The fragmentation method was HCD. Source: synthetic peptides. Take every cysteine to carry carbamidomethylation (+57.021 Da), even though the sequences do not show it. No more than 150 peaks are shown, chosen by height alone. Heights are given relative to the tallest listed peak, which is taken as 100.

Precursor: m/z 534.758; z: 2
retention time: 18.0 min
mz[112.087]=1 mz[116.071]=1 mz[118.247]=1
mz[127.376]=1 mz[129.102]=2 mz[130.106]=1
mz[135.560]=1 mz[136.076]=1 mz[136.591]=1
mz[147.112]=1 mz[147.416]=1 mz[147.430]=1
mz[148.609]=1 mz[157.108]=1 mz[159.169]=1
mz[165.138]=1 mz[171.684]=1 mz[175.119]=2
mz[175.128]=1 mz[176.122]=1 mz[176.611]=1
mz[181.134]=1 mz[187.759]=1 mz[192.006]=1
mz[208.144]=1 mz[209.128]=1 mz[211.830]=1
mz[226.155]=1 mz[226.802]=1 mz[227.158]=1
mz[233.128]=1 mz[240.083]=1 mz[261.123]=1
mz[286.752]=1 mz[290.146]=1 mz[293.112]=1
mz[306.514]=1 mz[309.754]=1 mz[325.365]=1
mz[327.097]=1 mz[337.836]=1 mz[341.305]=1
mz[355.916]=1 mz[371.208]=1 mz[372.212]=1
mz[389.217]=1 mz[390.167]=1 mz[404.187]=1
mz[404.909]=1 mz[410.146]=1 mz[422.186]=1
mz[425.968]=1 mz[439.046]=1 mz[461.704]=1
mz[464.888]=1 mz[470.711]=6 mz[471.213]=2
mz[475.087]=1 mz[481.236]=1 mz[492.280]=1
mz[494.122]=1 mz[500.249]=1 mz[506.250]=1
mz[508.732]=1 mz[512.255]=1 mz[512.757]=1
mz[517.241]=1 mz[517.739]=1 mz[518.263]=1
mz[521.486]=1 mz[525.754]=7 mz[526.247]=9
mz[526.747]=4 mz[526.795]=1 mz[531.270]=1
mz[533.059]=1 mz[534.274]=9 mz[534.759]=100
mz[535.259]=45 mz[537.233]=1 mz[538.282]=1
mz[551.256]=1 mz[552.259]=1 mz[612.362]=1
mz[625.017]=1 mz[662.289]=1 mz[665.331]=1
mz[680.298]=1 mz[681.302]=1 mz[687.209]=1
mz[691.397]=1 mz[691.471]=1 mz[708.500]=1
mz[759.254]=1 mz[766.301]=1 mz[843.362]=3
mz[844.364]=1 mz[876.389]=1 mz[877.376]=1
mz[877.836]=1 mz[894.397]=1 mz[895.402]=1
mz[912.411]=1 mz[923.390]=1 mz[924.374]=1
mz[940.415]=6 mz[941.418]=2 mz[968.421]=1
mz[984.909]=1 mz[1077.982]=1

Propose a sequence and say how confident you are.
KPYEFNDR
Chance of being right: 0.99

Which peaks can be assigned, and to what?
175.119 = y1; 290.146 = y2; 404.187 = y3; 551.256 = y4; 680.298 = y5; 843.362 = y6; 422.186 = y6++; 940.415 = y7; 470.711 = y7++; 226.155 = b2; 389.217 = b3; 518.263 = b4; 665.331 = b5; 894.397 = b7; 157.108 = y1-H2O; 662.289 = y5-H2O; 923.390 = y7-NH3; 461.704 = y7-H2O++; 208.144 = b2-H2O; 209.128 = b2-NH3; 371.208 = b3-H2O; 500.249 = b4-H2O; 876.389 = b7-H2O; 877.376 = b7-NH3; 525.754 = prec-H2O++; 526.247 = prec-NH3++; 534.759 = prec++; 233.128 = int PY-CO; 261.123 = int PY; 293.112 = int YE; 390.167 = int PYE; 537.233 = int PYEF; 766.301 = int PYEFND; 112.087 = immonium R-NH3; 136.076 = immonium Y; 176.122 = y1 13C; 227.158 = b2 13C; 372.212 = b3-H2O 13C; 471.213 = y7++ 13C; 526.747 = prec-NH3++ 13C; 535.259 = prec++ 13C; 552.259 = y4 13C; 681.302 = y5 13C; 844.364 = y6 13C; 895.402 = b7 13C; 941.418 = y7 13C

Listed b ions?
b2, b3, b4, b5 and b7.

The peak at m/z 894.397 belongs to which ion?
m/z 894.397 is identified as b7, representing the first 7 residues (KPYEFND), charge 1+.

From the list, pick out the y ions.
y1, y2, y3, y4, y5, y6 and y7.